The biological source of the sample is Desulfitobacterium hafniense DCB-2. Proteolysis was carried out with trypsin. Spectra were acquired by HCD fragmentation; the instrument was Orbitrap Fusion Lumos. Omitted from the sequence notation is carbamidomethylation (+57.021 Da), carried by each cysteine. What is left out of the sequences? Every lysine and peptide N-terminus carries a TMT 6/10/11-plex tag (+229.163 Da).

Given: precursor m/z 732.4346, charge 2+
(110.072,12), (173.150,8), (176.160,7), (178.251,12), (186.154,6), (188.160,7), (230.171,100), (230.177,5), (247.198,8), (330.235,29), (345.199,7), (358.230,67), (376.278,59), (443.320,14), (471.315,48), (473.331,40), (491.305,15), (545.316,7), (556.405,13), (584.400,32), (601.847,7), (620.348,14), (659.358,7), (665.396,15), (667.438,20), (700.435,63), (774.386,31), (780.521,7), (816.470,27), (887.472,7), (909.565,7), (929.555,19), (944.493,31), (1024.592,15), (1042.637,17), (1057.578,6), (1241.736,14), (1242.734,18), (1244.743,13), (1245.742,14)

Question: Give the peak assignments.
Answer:
376.278  y1 +K
491.305  y2 +D
620.348  y3 +E
358.230  b1 +Q
471.315  b2 +L
584.400  b3 +L
816.470  y5-CH4SO
929.555  y6-CH4SO
1042.637  y7-CH4SO
667.438  b4-CH4SO
780.521  b5-CH4SO
909.565  b6-CH4SO
1024.592  b7-CH4SO
330.235  a1
443.320  a2
556.405  a3
700.435  p-CH4SO^2
230.171  intact tag

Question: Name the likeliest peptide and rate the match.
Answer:
#1 QLLM[Oxidation]LEDK [very strong, 99%]

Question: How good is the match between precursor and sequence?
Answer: The theoretical value, m/z 732.4308, yields a relative error of +5.2 ppm.

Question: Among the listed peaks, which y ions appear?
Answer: y1, y2 and y3.

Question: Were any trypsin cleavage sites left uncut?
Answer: There are none.

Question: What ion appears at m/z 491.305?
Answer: The ion y2 gives the peak at m/z 491.305; it corresponds to the last 2 residues (DK), charge 1+.